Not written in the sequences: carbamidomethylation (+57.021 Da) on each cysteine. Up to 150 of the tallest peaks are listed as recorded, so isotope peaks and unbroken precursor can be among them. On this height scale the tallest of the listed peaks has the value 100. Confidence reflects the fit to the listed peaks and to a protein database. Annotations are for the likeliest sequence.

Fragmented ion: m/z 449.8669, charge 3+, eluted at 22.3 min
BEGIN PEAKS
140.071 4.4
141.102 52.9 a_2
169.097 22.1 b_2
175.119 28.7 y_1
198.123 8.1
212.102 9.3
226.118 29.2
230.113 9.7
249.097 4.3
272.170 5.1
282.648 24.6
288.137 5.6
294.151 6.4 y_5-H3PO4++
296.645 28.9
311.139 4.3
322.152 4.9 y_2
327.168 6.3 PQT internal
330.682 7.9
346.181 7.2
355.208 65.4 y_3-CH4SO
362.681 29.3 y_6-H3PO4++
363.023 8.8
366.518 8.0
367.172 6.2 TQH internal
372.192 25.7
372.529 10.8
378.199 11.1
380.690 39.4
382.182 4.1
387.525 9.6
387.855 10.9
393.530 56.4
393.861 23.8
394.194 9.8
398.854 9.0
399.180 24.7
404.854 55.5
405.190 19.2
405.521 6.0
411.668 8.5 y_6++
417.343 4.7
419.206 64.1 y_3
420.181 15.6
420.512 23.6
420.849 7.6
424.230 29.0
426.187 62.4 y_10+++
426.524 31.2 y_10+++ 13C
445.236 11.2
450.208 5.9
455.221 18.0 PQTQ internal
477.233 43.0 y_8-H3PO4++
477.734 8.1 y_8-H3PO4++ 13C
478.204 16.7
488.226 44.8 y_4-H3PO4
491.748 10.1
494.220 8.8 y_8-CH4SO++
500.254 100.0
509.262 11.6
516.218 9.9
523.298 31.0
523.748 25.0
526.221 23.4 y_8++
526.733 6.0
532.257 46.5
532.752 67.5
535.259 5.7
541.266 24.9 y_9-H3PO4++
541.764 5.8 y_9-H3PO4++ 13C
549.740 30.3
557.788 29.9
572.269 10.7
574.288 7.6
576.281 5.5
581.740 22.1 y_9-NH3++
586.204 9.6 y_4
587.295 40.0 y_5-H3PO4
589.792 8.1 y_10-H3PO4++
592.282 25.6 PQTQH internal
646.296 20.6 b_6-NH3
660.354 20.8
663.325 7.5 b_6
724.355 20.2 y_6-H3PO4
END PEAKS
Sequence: APQTQHVS[Phospho]PM[Oxidation]R, confident
Modifications: phosphorylation on S8 and oxidation on M10
Molecular formula: C52H87N18O20PS
Theoretical neutral mass: 1346.5802 Da
Mass error: -1.0 ppm
From protein: Elongation factor 1-delta (EEF1D, P29692)
Location: 126-136
Observed mass: 1346.579 Da

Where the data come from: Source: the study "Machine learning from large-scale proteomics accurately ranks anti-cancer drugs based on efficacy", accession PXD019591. Organism of origin: Homo sapiens. Recorded for this sample: material: cancer cell line. Protease used: trypsin. Instrument | Q Exactive Plus.